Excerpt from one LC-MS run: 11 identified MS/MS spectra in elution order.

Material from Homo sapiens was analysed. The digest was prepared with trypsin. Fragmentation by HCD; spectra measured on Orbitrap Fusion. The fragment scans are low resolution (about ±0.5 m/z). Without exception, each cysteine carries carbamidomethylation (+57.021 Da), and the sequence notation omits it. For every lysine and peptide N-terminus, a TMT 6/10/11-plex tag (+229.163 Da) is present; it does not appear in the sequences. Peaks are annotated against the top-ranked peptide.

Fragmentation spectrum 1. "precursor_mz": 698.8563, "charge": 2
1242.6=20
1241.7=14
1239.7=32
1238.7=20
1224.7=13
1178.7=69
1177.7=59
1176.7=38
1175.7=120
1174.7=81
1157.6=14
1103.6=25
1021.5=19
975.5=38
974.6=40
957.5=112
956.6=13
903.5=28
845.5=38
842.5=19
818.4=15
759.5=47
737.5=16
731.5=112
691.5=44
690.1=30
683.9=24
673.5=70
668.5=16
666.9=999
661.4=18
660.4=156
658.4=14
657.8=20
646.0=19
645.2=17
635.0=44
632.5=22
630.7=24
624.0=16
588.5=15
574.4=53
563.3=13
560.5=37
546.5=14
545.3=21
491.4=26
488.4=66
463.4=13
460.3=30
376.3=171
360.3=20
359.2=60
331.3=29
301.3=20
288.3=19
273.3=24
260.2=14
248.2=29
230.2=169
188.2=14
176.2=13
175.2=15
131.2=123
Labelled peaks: 376.3: y1 +K | 491.4: y2 +D | 359.2: b1 +E | 488.4: b2 +E | 545.3: b3 +G | 660.4: b4 +D | 759.5: b5 +V | 331.3: a1 | 460.3: a2 | 731.5: a5 | 690.1: prec-H2O^2 | 360.3: b1 M+1 | 661.4: b4 M+1
First choice: EEGDVM(ox)DK
Chance of being right: 90%
Runners-up: none found
From protein: Pumilio homolog 1 (PUM1, Q14671); Residues: 271-278; Protein's organism: Homo sapiens

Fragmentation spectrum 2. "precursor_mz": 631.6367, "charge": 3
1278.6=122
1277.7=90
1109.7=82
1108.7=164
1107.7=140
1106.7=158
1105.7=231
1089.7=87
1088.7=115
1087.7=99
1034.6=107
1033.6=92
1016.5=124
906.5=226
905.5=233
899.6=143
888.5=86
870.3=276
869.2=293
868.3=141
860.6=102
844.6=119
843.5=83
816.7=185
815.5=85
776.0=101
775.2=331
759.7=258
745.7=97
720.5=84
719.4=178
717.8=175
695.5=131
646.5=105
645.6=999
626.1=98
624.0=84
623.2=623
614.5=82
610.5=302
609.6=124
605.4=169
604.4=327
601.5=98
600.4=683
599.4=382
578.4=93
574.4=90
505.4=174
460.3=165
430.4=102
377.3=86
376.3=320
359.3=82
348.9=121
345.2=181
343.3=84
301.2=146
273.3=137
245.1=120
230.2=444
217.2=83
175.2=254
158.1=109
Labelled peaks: 175.2: y1 +R | 376.3: y3 +NS | 505.4: y4 +E | 604.4: y5 +V | 719.4: y6 +D | 905.5: y8 +GE | 1033.6: y9 +Q | 1277.7: y11 +PF | 775.2: y13^2 +DR | 345.2: b1 +D | 460.3: b2 +D | 645.6: b9^2 | 759.7: b11^2 +VE | 816.7: b12^2 +N | 359.3: y3-NH3 | 1016.5: y9-NH3 | 599.4: b3-NH3 | 843.5: b5-NH3 | 377.3: y3 M+1 | 605.4: y5 M+1 | 720.5: y6 M+1
First choice: DDRPFQGEDVENSR
Chance of being right: 99%
Runners-up: none found
From protein: Afadin (AFDN, P55196); Residues: 184-197; Protein's organism: Homo sapiens

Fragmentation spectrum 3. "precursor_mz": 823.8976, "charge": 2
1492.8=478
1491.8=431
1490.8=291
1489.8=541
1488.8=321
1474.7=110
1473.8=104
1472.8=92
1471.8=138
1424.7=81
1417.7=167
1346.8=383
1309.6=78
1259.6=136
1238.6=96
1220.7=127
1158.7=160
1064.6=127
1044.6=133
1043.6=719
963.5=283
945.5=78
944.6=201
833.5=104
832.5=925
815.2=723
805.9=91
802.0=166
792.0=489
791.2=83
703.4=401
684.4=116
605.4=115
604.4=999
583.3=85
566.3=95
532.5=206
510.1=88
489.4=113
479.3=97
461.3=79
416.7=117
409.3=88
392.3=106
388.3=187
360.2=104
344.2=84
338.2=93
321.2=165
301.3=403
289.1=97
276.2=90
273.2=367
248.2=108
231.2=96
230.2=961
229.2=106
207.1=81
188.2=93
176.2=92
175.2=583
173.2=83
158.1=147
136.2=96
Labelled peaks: 175.2: y1 +R | 338.2: y2 +Y | 409.3: y3 +A | 583.3: y5 +SS | 684.4: y6 +T | 944.6: y8 +EM | 1043.6: y9 +V | 1158.7: y10 +D | 1259.6: y11 +T | 1346.8: y12 +S | 301.3: b1 +A | 388.3: b2 +S | 489.4: b3 +T | 604.4: b4 +D | 703.4: b5 +V | 832.5: b6 +E | 963.5: b7 +M | 1064.6: b8 +T | 1238.6: b10 +SS | 1309.6: b11 +A | 1472.8: b12 +Y | 158.1: y1-NH3 | 321.2: y2-NH3 | 392.3: y3-NH3 | 479.3: y4-NH3 | 566.3: y5-NH3 | 1220.7: b10-H2O | 273.2: a1 | 360.2: a2 | 461.3: a3 | 815.2: prec-H2O^2 | 136.2: imm(Y) | 605.4: b4 M+1 | 833.5: b6 M+1 | 1044.6: y9 M+1 | 1473.8: b12 M+1
First choice: ASTDVEMTSSAYR
Chance of being right: 99%
Runners-up: none found
From protein: Histone-lysine N-methyltransferase NSD3 (NSD3, Q9BZ95); Residues: 636-648; Protein's organism: Homo sapiens

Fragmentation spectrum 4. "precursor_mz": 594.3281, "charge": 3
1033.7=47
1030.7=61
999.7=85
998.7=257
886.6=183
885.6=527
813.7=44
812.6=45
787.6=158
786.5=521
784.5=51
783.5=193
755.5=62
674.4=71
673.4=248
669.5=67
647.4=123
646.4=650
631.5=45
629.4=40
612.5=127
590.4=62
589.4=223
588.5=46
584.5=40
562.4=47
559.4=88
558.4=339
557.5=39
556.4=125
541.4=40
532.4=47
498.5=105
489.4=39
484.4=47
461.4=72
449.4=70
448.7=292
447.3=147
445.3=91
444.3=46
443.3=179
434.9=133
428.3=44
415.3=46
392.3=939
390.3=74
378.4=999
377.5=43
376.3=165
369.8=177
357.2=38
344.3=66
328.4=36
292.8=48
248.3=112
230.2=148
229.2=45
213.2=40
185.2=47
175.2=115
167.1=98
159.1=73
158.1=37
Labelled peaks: 175.2: y1 +R | 445.3: y4 +AQA | 558.4: y5 +L | 673.4: y6 +D | 786.5: y7 +L | 885.6: y8 +V | 998.7: y9 +L | 390.3: b1 +C | 461.4: b2 +A | 589.4: b3 +Q | 646.4: b4 +G | 783.5: b5 +H | 392.3: b5^2 | 448.7: b6^2 +L | 498.5: b7^2 +V | 612.5: b9^2 +LD | 158.1: y1-NH3 | 229.2: y2-NH3 | 357.2: y3-NH3 | 428.3: y4-NH3 | 541.4: y5-NH3 | 629.4: b4-NH3 | 443.3: y8^2 or b2-H2O | 559.4: y5 M+1 | 590.4: b3 M+1 | 647.4: b4 M+1 | 674.4: y6 M+1 | 784.5: b5 M+1 | 787.6: y7 M+1 | 886.6: y8 M+1 | 999.7: y9 M+1
First choice: CAQGHLVLDLAQAR
Chance of being right: 99%
Runners-up: none found
From protein: von Willebrand factor A domain-containing protein 5B2 (VWA5B2, Q8N398); Residues: 101-114; Protein's organism: Homo sapiens

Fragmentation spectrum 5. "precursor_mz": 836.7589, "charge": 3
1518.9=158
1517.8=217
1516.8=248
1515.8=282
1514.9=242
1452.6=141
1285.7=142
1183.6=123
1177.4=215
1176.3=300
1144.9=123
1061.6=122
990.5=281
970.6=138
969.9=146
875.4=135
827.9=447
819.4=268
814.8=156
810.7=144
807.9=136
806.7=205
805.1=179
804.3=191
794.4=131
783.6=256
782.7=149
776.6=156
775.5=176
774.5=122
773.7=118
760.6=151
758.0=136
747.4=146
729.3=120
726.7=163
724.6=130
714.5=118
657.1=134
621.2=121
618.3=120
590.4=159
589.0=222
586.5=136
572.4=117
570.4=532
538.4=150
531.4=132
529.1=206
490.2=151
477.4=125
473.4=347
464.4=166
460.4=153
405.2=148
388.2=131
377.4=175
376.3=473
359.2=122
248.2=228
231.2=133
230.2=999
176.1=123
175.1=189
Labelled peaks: 376.3: y1 +K | 473.4: y2 +P | 570.4: y3 +P | 464.4: y4^2 +K | 529.1: y5^2 +E | 586.5: y6^2 +D | 724.6: y8^2 +FE | 359.2: b1 +E | 875.4: b5 | 990.5: b6 +D | 1061.6: b7 +A | 531.4: b7^2 | 1452.6: b10 +FED | 726.7: b10^2 | 969.9: b12^2 +EK | 460.4: a2
First choice: EEEEEDAFEDEKPPK
Chance of being right: 99%
Runners-up: none found
From protein: DNA repair protein complementing XP-C cells (XPC, Q01831); Residues: 30-44; Protein's organism: Homo sapiens

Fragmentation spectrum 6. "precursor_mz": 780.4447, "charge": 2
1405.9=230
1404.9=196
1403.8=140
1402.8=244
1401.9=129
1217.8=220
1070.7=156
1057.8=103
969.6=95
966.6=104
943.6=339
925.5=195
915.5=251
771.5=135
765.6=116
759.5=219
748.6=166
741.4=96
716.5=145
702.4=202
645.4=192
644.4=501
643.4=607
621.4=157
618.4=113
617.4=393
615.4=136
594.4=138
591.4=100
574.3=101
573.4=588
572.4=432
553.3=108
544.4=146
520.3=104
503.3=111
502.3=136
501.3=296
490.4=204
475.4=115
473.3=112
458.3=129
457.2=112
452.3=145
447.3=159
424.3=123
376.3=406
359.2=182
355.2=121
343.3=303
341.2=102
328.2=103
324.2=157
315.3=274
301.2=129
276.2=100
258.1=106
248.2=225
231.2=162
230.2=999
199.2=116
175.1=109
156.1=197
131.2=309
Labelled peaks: 376.3: y1 +K | 447.3: y2 +A | 594.4: y3 +F | 969.6: y7 | 1070.7: y8 +T | 1217.8: y9 +F | 343.3: b1 +I | 490.4: b2 +F | 591.4: b3 +T | 765.6: b5 +SS | 966.6: b7 +SN | 359.2: y1-NH3 | 573.4: b3-H2O | 315.3: a1 | 771.5: prec-H2O^2 | 574.3: b3-H2O M+1
First choice: IFTSSSNFAK
Chance of being right: 99%
Runners-up: none found
From protein: Zinc finger protein 141 (ZNF141, Q15928); Residues: 291-300; Protein's organism: Homo sapiens

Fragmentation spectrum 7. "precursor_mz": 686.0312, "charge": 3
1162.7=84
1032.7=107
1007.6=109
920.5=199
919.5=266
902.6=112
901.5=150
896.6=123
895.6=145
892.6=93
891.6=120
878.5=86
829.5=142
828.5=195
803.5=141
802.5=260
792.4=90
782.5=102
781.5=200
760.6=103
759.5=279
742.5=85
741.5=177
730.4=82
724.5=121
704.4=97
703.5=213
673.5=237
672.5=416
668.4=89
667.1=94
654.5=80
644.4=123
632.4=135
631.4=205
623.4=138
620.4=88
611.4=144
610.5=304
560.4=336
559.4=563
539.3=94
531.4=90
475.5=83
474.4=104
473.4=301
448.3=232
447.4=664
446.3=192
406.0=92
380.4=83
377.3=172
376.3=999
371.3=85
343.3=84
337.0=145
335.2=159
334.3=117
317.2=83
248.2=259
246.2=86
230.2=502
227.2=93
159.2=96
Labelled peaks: 376.3: y1 +K | 447.4: y2 +A | 610.5: y3 +Y | 724.5: y4 +N | 781.5: y5 +G | 895.6: y6 +N | 317.2: b1 +S | 446.3: b2 +E | 559.4: b3 +L | 672.5: b4 +I | 759.5: b5 +S | 919.5: b6 +C | 1032.7: b7 +I | 667.1: b10^2 +ENG | 878.5: y6-NH3 | 1007.6: y7-NH3 | 741.5: b5-H2O | 901.5: b6-H2O | 531.4: a3 | 891.6: a6 | 377.3: y1 M+1 | 448.3: y2 M+1 | 611.4: y3 M+1 | 673.5: b4 M+1 | 742.5: b5-H2O M+1 | 760.6: b5 M+1 | 782.5: y5 M+1 | 920.5: b6 M+1
First choice: SELISCIENGNYAK
Chance of being right: 99%
Runners-up: none found
From protein: Bromodomain-containing protein 1 (BRD1, O95696); Residues: 890-903; Protein's organism: Homo sapiens

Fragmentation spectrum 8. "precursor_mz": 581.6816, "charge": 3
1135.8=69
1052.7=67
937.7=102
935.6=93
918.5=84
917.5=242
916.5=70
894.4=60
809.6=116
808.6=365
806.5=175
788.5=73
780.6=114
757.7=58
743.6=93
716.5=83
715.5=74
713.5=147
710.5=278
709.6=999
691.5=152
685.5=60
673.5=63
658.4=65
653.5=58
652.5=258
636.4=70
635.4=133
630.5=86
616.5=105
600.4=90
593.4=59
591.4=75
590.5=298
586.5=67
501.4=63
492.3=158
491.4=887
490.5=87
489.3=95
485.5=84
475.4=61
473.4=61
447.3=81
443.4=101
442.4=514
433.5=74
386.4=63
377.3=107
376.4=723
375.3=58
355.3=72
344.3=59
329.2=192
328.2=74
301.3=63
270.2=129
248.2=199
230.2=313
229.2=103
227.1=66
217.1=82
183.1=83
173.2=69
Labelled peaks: 376.4: y1 +K | 491.4: y2 +D | 590.5: y3 +V | 691.5: y4 +T | 806.5: y5 +D | 935.6: y6 +E | 329.2: b1 +V | 442.4: b2 +L | 652.5: b4 +PL | 709.6: b5 +G | 808.6: b6 +V | 937.7: b7 +E | 1052.7: b8 +D | 473.4: y2-H2O | 673.5: y4-H2O | 788.5: y5-H2O | 1135.8: b9-H2O | 301.3: a1 | 377.3: y1 M+1 | 443.4: b2 M+1 | 492.3: y2 M+1 | 591.4: y3 M+1 | 653.5: b4 M+1 | 710.5: b5 M+1 | 809.6: b6 M+1
First choice: VLPLGVEDTVDK
Chance of being right: 99%
Runners-up: none found
From protein: Bromodomain and PHD finger-containing protein 3 (BRPF3, Q9ULD4); Residues: 1153-1164; Protein's organism: Homo sapiens

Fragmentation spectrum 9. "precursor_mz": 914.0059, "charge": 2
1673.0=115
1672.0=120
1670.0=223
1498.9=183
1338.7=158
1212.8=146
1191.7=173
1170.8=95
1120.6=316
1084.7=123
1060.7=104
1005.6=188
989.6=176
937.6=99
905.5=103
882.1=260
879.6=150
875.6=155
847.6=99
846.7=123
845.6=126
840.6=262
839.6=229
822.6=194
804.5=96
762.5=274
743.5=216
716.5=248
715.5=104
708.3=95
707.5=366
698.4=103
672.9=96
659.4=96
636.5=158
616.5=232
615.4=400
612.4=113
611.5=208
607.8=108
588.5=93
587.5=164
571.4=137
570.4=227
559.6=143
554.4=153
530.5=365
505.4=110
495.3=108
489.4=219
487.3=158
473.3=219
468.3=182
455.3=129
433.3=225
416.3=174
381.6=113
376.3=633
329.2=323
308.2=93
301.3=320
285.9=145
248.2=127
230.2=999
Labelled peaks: 376.3: y1 +K | 489.4: y2 +L | 636.5: y3 +F | 707.5: y4 +A | 822.6: y5 +D | 937.6: y6 +D | 1084.7: y7 +F | 1212.8: y8 +Q | 1498.9: y11 +SAQ | 329.2: b1 +V | 416.3: b2 +S | 487.3: b3 +A | 615.4: b4 +Q | 743.5: b5 +Q | 1005.6: b7 +FD | 1120.6: b8 +D | 1191.7: b9 +A | 1338.7: b10 +F | 804.5: y5-H2O | 301.3: a1 | 587.5: a4 | 715.5: a5
First choice: VSAQQFDDAFLK
Chance of being right: 99%
Runners-up: none found
From protein: GPI ethanolamine phosphate transferase 1 (PIGN, O95427); Residues: 296-307; Protein's organism: Homo sapiens

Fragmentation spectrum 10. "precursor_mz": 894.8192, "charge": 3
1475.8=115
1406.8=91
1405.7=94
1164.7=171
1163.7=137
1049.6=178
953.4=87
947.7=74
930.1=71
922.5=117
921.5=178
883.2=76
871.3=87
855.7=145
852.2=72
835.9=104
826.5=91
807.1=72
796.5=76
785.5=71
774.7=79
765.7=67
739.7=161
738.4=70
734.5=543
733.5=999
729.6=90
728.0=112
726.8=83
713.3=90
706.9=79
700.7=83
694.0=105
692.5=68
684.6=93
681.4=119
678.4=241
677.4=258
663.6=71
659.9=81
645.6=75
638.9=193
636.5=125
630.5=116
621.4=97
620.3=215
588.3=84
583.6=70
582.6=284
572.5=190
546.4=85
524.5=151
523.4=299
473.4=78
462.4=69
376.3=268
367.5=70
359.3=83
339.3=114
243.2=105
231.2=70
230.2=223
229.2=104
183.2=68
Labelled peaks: 376.3: y1 +K | 523.4: y2 +F | 636.5: y3 +L | 733.5: y4 +P | 367.5: y4^2 | 359.3: b1 +E | 473.4: b2 +N | 620.3: b3 +F | 677.4: b4 +G | 339.3: b4^2 | 921.5: b6 +PF | 1049.6: b7 +Q | 1163.7: b8 +N | 638.9: b9^2 +L | 1405.7: b10 +E | 1475.8: b11-NH3 | 621.4: b3 M+1 | 734.5: y4 M+1 | 922.5: b6 M+1
First choice: ENFGPFQNLESLMNVPLFK
Chance of being right: 99%
Runners-up: none found
From protein: Transcription elongation factor, mitochondrial (TEFM, Q96QE5); Residues: 104-122; Protein's organism: Homo sapiens

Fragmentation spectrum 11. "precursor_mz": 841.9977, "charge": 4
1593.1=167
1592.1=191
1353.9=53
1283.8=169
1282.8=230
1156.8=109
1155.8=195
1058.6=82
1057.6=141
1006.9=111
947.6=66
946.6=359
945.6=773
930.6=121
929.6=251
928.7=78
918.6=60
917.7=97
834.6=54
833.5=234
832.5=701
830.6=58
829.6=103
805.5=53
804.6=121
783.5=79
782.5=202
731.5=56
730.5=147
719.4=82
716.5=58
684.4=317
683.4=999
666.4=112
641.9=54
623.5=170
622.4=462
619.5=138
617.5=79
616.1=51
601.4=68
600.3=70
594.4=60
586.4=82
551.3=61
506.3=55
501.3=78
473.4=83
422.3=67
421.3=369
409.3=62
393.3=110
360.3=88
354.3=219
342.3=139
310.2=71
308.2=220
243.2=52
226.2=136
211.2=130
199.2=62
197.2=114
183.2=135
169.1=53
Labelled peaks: 586.4: y5 | 683.4: y6 +P | 342.3: y6^2 | 782.5: y7 +V | 929.6: y8 +F | 1057.6: y9 +Q | 1282.8: y11 +PQ | 641.9: y11^2 | 1592.1: y14 +PVL | 1006.9: y18^2 | 551.3: b3 +FSS | 622.4: b4 +A | 719.4: b5 +P | 360.3: b5^2 | 832.5: b6 +L | 945.6: b7 +I | 473.4: b7^2 | 1155.8: b9 +PL | 1353.9: b11 +PT | 666.4: y6-NH3 | 594.4: a4 | 804.6: a6 | 917.7: a7 | 623.5: b4 M+1 | 684.4: y6 M+1 | 783.5: y7 M+1 | 833.5: b6 M+1 | 930.6: y8 M+1 | 946.6: b7 M+1 | 1058.6: y9 M+1 | 1156.8: b9 M+1 | 1283.8: y11 M+1 | 1593.1: y14 M+1
First choice: FSSAPLIPLPTPPIIPVLPQQFVPPTNVR
Chance of being right: 99%
Runners-up: none found
From protein: Epithelial splicing regulatory protein 1 (ESRP1, Q6NXG1); Residues: 416-444; Protein's organism: Homo sapiens